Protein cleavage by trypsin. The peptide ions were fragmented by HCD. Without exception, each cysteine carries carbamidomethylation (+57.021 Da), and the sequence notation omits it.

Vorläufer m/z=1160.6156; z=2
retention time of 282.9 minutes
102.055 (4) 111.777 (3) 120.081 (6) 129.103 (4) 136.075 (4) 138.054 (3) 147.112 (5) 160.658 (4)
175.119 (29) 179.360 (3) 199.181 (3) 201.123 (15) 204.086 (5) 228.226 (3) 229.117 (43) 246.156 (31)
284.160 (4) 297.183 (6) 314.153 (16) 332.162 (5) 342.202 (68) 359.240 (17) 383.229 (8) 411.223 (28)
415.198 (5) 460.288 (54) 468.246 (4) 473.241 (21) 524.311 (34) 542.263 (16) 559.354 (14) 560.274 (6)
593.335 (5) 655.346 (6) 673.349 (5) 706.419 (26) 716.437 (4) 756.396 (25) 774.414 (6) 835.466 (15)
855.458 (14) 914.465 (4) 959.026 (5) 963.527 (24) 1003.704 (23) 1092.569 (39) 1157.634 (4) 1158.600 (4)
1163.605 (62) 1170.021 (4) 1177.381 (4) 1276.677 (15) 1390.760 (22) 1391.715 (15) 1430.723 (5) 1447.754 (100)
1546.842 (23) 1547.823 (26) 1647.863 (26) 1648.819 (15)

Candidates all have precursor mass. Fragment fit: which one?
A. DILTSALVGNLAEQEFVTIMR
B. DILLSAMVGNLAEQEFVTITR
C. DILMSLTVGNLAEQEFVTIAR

Answer: C (DILMSLTVGNLAEQEFVTIAR).

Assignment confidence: 0.99
Fragment assignments: 1447.75 y13, 342.20 b3, 1163.61 y10, 460.29 y4, 229.12 b2, 1092.57 y9, 246.16 y2, 175.12 y1, 706.42 y6, 1647.86 y15, 756.40 b7-H2O, 963.53 y8, 1546.84 y14, 473.24 b4, 359.24 y3, 542.26 b5-H2O, 314.15 int LMS-H2O, 201.12 a2, 835.47 y7, 1276.68 y11, 559.35 y5, 855.46 b8-H2O, 655.35 b6-H2O, 774.41 b7, 560.27 b5, 120.08 imm. F, 1430.72 y13-NH3, 673.35 b6, 332.16 int LMS, 1157.63 b11, 102.06 imm. E